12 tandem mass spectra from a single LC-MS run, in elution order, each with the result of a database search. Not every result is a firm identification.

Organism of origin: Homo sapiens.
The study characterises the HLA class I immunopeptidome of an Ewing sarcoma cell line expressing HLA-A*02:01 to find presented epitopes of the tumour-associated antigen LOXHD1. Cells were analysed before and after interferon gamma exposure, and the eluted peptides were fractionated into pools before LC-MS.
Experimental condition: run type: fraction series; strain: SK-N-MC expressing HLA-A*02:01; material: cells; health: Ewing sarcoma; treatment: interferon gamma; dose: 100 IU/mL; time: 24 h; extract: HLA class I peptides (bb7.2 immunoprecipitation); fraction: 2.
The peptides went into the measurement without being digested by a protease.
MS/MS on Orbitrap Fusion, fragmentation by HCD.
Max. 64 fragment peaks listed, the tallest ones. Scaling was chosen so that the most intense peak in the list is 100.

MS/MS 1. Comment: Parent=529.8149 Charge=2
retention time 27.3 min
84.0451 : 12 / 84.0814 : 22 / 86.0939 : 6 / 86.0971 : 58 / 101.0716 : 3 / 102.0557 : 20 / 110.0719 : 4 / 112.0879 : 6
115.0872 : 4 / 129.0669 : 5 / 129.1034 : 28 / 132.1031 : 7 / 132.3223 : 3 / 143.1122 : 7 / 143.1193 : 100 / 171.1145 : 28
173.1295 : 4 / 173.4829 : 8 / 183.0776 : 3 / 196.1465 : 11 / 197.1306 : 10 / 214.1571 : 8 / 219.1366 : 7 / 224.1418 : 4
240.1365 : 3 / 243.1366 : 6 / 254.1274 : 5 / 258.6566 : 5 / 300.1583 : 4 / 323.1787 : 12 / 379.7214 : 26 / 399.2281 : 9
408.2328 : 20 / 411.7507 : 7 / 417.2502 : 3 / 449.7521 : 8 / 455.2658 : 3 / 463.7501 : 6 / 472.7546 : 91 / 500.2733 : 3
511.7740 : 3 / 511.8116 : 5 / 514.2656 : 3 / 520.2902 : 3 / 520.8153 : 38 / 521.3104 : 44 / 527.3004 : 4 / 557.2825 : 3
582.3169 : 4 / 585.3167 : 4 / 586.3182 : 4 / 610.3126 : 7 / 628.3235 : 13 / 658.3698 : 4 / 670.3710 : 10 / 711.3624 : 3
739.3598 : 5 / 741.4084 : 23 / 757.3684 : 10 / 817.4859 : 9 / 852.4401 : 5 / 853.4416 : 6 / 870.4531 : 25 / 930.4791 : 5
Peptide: unidentified

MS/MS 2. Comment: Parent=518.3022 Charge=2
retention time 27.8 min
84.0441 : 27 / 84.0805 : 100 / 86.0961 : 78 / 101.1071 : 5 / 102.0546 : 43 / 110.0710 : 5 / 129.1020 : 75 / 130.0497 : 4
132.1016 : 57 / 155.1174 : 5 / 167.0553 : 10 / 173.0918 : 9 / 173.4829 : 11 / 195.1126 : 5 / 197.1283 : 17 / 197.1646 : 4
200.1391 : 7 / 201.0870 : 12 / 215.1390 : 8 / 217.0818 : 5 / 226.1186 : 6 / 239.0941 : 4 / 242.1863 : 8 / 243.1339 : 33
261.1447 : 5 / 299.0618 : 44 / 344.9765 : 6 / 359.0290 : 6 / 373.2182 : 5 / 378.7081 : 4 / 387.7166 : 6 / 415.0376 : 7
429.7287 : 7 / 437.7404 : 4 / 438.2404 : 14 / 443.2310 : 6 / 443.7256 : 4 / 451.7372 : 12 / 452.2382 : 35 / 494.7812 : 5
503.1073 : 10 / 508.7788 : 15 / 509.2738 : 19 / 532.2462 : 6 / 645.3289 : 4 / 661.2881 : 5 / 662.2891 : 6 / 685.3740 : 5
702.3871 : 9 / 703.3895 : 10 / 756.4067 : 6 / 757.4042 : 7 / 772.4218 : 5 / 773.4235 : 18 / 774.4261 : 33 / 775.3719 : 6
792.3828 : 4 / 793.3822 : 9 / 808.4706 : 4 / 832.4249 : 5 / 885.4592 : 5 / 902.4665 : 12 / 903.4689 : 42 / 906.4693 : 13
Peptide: unknown

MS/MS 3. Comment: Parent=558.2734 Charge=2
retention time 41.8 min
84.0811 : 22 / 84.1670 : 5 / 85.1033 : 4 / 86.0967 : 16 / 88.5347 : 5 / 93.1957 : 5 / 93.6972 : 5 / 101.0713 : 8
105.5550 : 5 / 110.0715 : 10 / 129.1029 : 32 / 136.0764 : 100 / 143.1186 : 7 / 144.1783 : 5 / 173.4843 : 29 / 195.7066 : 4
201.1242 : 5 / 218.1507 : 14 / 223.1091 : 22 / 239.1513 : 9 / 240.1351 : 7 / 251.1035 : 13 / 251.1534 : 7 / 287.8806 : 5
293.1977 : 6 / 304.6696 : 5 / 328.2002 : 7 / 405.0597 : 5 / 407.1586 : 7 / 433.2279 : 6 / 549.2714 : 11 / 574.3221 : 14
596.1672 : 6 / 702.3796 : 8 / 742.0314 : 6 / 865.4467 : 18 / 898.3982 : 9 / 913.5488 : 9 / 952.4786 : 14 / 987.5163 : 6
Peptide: YSYQDIQKA (prob. 0.95)
Interpreted peaks: 218.1507 y2 | 574.3221 y5 | 702.3796 y6 | 865.4467 y7 | 433.2279 y7(2+) | 952.4786 y8 | 251.1035 b2 | 898.3982 b7 | 201.1242 y2-NH3 | 328.2002 y3-H2O | 223.1091 a2 | 549.2714 precursor-H2O(2+) | 407.1586 int. YQD | 84.0811 immonium K-NH3 | 86.0967 immonium L/I | 101.0713 immonium Q | 136.0764 immonium Y

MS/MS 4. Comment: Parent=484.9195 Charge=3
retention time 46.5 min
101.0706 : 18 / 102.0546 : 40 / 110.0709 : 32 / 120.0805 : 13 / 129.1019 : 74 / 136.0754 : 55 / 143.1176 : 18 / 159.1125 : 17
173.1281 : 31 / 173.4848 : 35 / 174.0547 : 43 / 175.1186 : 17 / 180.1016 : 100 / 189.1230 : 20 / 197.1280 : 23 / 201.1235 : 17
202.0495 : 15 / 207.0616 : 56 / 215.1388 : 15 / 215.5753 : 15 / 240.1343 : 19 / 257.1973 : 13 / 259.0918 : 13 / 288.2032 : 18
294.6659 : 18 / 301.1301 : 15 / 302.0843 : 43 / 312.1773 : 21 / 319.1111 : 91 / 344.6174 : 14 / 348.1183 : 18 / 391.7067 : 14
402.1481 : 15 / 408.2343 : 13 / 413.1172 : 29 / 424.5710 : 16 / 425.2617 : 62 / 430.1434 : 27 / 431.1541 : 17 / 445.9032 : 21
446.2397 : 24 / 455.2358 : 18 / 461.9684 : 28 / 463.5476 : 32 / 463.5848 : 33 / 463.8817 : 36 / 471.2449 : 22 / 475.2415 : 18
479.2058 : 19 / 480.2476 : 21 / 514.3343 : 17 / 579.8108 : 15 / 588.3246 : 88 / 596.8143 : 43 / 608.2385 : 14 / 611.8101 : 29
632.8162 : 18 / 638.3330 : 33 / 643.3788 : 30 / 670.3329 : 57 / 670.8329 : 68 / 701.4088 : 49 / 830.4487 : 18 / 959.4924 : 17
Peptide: not identified

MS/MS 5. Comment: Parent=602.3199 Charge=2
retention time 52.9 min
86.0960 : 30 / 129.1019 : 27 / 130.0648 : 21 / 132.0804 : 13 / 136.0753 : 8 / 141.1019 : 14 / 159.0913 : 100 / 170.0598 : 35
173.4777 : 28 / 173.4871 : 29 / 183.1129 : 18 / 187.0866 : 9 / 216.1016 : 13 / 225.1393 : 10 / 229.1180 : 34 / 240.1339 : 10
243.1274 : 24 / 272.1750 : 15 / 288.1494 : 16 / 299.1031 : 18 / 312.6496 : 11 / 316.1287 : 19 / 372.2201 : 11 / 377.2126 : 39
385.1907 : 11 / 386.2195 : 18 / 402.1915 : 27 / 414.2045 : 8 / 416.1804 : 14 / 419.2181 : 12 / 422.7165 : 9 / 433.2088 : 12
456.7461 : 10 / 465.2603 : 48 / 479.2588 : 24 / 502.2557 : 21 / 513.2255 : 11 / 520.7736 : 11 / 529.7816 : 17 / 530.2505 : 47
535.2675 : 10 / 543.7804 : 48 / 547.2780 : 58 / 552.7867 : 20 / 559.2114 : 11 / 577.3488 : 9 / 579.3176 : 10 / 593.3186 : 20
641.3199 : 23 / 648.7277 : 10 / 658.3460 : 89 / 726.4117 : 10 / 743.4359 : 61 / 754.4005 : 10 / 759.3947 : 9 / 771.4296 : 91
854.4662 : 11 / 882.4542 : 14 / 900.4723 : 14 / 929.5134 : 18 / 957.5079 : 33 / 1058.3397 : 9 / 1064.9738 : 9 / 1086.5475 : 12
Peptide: RMNQKLWEV (prob. 0.95)
Interpreted peaks: 433.2088 y3 | 288.1494 b2 | 402.1915 b3 | 530.2505 b4 | 658.3460 b5 | 771.4296 b6 | 386.2195 b6(2+) | 957.5079 b7 | 479.2588 b7(2+) | 1086.5475 b8 | 543.7804 b8(2+) | 229.1180 y2-H2O | 513.2255 b4-NH3 | 641.3199 b5-NH3 | 754.4005 b6-NH3 | 377.2126 b6-H2O(2+) | 535.2675 b8-NH3(2+) | 502.2557 a4 | 743.4359 a6 | 929.5134 a7 | 593.3186 precursor-H2O(2+) | 316.1287 int. WE | 86.0960 immonium L/I | 159.0913 immonium W

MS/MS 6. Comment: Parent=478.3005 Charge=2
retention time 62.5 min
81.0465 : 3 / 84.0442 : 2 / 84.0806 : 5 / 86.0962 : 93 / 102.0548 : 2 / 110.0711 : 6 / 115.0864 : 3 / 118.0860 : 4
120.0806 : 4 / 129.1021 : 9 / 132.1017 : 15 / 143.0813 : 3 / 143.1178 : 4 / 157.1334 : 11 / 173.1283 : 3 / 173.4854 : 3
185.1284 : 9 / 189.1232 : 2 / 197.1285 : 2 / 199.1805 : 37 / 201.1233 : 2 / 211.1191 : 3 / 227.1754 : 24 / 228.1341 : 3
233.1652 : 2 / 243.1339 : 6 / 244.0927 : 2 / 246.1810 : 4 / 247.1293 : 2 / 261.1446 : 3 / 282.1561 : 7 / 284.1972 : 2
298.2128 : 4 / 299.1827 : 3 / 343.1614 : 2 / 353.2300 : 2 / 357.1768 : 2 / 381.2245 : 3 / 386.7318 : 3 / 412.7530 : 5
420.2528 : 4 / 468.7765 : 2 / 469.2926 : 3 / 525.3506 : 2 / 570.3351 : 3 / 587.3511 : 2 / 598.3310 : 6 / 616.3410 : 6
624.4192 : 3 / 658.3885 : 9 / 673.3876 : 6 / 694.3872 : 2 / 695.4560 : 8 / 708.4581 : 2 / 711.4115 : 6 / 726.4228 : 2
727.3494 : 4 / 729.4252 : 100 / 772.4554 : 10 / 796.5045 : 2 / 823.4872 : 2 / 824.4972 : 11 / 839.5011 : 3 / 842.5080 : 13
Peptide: LLAARVAEL (prob. 0.99)
Interpreted peaks: 132.1017 y1 | 261.1446 y2 | 587.3511 y5 | 658.3885 y6 | 729.4252 y7 | 842.5080 y8 | 227.1754 b2 | 298.2128 b3 | 525.3506 b5 | 624.4192 b6 | 695.4560 b7 | 824.4972 b8 | 412.7530 b8(2+) | 243.1339 y2-H2O | 711.4115 y7-H2O | 199.1805 a2 | 796.5045 a8 | 469.2926 precursor-H2O(2+) | 115.0864 int. AA-CO | 143.0813 int. AA | 157.1334 int. LA-CO | 185.1284 int. LA | 299.1827 int. AAR | 84.0442 immonium E-H2O | 86.0962 immonium L/I | 102.0548 immonium E

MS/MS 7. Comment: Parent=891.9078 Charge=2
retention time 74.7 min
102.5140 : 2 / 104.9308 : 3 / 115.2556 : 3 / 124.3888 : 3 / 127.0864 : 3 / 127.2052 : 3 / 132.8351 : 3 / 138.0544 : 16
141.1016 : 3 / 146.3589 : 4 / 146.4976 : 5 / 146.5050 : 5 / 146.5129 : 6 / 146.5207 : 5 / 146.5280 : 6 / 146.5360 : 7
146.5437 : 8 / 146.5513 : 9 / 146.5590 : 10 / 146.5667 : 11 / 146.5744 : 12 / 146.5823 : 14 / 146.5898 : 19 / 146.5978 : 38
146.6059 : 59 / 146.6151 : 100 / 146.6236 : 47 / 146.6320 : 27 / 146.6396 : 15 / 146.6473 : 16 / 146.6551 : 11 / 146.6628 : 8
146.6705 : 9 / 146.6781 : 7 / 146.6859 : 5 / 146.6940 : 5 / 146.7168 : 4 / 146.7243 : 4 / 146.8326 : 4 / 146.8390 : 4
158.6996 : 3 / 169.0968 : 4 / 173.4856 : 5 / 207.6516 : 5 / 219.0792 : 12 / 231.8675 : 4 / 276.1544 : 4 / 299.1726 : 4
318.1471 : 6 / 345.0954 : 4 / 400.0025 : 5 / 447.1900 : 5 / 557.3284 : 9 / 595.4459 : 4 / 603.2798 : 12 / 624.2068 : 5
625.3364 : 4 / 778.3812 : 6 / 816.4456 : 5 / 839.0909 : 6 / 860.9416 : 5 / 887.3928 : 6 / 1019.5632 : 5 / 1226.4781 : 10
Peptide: unknown

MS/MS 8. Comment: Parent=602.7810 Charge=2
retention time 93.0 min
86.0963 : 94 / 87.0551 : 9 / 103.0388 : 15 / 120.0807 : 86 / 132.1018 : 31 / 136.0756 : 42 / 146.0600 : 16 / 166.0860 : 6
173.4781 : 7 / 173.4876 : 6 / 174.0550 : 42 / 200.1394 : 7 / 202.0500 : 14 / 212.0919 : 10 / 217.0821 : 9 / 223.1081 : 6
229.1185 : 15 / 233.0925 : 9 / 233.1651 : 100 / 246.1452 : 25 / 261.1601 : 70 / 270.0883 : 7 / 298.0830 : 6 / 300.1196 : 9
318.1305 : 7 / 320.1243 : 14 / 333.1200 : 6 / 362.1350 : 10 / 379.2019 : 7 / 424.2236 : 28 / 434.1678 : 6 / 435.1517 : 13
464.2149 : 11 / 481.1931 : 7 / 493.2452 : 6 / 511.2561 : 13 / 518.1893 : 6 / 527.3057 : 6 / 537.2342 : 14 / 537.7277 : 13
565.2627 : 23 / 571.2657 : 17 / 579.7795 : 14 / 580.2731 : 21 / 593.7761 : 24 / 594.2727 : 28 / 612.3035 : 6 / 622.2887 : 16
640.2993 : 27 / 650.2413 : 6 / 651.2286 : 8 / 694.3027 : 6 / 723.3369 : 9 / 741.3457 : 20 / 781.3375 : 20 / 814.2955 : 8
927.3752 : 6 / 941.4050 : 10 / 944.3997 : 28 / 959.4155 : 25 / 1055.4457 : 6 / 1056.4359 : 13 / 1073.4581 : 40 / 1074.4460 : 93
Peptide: unknown

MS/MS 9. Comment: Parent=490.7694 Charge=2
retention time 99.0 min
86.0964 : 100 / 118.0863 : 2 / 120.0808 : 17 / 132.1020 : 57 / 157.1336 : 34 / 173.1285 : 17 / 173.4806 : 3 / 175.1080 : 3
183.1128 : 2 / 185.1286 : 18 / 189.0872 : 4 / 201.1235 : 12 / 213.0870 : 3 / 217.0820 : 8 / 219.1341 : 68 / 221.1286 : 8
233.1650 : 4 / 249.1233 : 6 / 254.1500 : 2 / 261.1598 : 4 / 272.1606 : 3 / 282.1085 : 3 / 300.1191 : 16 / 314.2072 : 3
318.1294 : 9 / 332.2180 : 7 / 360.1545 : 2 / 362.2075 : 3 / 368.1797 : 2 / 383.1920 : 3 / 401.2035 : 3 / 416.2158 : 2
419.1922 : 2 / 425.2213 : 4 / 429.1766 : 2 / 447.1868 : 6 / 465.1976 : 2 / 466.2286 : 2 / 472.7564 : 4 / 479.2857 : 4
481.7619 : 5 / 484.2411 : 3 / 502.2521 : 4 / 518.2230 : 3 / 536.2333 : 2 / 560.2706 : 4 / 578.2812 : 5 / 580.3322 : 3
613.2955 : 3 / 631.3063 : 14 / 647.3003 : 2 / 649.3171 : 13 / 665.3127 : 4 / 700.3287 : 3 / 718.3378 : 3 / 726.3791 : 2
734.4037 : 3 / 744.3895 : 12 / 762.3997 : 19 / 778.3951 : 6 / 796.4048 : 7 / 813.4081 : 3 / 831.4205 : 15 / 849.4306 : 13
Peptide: FLSTEAISI (prob. 0.90)
Interpreted peaks: 132.1020 y1 | 219.1341 y2 | 332.2180 y3 | 261.1598 b2 | 578.2812 b5 | 649.3171 b6 | 762.3997 b7 | 849.4306 b8 | 201.1235 y2-H2O | 314.2072 y3-H2O | 560.2706 b5-H2O | 631.3063 b6-H2O | 744.3895 b7-H2O | 831.4205 b8-H2O | 233.1650 a2 | 734.4037 a7 | 481.7619 precursor-H2O(2+) | 157.1336 int. AI-CO | 185.1286 int. AI | 189.0872 int. ST | 254.1500 int. AIS-H2O | 272.1606 int. AIS | 300.1191 int. STE-H2O | 318.1294 int. STE | 401.2035 int. EAIS | 86.0964 immonium L/I | 120.0808 immonium F

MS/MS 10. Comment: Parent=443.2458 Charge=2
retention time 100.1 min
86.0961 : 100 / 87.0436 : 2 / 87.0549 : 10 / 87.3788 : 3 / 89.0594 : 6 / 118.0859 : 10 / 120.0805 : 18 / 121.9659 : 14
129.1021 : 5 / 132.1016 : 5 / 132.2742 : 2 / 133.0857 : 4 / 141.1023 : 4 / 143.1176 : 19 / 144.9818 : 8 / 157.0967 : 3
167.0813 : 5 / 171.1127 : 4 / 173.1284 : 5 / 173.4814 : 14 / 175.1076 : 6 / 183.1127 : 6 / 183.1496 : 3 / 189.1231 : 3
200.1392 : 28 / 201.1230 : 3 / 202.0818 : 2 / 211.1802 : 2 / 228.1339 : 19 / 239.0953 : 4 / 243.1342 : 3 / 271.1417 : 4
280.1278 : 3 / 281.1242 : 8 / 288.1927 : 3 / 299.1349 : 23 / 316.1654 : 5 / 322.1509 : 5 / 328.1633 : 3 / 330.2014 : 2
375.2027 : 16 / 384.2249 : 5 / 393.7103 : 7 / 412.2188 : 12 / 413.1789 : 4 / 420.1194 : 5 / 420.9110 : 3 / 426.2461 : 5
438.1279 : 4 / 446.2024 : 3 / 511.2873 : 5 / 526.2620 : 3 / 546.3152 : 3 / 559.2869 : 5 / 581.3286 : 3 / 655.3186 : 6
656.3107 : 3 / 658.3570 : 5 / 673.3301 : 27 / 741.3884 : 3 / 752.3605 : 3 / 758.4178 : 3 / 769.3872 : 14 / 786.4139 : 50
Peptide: unidentified

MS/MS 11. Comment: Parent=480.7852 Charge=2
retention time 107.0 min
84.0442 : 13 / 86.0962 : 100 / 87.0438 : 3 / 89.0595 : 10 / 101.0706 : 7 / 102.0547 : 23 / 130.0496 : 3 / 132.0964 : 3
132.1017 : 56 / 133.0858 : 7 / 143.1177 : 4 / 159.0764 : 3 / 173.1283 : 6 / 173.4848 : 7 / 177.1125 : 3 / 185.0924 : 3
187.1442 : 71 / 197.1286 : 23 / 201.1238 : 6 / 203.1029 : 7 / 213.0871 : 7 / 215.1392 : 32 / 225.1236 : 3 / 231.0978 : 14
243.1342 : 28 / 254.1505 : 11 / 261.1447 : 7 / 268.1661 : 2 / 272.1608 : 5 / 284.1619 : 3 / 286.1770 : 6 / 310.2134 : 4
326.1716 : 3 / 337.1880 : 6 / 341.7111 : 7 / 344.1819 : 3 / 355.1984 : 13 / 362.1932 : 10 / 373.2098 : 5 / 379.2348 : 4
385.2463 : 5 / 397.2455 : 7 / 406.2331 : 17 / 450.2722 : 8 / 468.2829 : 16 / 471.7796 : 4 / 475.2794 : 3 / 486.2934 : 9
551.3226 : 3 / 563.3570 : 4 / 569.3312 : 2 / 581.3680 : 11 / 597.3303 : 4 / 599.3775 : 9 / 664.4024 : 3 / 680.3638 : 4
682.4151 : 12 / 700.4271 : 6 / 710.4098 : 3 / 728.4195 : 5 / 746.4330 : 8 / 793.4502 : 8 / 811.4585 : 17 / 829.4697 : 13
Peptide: GTITLITEL (prob. 0.98)
Interpreted peaks: 132.1017 y1 | 261.1447 y2 | 362.1932 y3 | 475.2794 y4 | 159.0764 b2 | 272.1608 b3 | 373.2098 b4 | 486.2934 b5 | 599.3775 b6 | 700.4271 b7 | 829.4697 b8 | 243.1342 y2-H2O | 344.1819 y3-H2O | 254.1505 b3-H2O | 355.1984 b4-H2O | 468.2829 b5-H2O | 581.3680 b6-H2O | 682.4151 b7-H2O | 811.4585 b8-H2O | 471.7796 precursor-H2O(2+) | 187.1442 int. TI-CO | 197.1286 int. TI-H2O | 203.1029 int. TE-CO | 213.0871 int. TE-H2O | 215.1392 int. TI | 231.0978 int. TE | 84.0442 immonium E-H2O | 86.0962 immonium L/I | 102.0547 immonium E

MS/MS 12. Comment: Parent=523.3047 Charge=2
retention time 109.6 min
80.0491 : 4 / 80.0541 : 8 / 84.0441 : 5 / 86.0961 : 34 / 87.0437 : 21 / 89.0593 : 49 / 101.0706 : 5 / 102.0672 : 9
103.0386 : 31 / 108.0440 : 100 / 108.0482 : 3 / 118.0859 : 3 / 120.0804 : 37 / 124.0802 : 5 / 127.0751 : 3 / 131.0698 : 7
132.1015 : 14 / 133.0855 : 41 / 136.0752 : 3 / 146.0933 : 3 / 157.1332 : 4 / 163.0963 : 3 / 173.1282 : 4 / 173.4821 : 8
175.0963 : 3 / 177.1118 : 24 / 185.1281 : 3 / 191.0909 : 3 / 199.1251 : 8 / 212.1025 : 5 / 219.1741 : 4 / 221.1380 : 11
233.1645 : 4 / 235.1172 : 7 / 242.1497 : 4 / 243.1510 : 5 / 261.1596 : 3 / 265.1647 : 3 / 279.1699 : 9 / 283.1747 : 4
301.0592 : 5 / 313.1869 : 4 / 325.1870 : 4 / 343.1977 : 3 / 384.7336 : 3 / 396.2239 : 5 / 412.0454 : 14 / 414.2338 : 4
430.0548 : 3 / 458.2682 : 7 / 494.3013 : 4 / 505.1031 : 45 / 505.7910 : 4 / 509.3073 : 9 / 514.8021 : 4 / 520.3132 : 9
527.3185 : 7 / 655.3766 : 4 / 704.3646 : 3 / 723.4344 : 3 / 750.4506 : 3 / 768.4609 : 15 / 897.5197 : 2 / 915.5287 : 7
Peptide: unidentified